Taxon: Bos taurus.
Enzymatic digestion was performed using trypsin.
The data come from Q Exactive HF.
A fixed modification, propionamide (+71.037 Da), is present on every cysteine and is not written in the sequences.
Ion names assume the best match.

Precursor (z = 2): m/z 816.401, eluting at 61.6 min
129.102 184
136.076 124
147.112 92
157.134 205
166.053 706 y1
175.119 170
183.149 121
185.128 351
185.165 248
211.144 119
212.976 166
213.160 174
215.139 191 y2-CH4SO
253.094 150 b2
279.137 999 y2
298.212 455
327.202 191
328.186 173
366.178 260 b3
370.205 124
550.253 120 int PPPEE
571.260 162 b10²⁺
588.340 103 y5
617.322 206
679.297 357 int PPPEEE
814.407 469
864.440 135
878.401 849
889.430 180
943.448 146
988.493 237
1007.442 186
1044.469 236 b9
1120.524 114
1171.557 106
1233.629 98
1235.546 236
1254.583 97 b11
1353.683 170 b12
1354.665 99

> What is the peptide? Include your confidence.
1) DHLPPPEEEPLVLM(ox) [0.99]